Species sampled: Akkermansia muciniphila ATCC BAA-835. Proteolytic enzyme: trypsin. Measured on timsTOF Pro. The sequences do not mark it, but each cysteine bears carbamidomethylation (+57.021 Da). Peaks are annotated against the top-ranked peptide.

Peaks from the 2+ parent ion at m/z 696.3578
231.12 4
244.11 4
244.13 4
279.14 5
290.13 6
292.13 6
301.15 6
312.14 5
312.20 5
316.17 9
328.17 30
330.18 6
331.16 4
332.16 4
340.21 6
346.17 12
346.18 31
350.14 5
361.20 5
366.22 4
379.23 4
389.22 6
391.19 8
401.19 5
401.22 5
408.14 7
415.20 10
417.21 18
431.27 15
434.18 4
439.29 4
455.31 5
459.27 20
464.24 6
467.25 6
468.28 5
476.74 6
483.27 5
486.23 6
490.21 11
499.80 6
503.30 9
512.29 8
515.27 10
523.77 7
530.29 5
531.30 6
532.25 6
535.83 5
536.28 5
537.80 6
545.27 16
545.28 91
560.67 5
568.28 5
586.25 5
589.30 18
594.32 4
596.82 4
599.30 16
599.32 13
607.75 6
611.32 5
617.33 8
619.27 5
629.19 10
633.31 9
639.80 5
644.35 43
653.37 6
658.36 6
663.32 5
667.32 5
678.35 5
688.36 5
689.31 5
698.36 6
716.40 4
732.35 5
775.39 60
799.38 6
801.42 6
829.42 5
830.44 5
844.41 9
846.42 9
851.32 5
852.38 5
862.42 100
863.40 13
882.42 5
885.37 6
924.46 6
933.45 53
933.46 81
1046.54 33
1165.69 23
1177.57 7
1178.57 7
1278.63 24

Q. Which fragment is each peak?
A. 316.17: int. MLA, 328.17: b3-H2O, 346.18: b3, 361.20: y2, 415.20: int. SMVP, 417.21: int. TMLA, 431.27: a4, 459.27: b4, 512.29: b5-H2O, 515.27: y9-NH3++, 523.77: y9++, 530.29: b5, 545.28: y4, 589.30: y10++, 599.32: b6-H2O, 617.33: b6, 644.35: y5, 775.39: y6, 829.42: b8-H2O, 844.41: y7-H2O, 862.42: y7, 933.46: y8, 1046.54: y9, 1177.57: y10, 1178.57: y10 isotope, 1278.63: y11

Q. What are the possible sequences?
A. LTMLASMVPSWR (99%)

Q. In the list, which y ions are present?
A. y2, y4, y5, y6, y7, y8, y9, y10 and y11.

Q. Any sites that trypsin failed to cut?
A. No missed cleavages.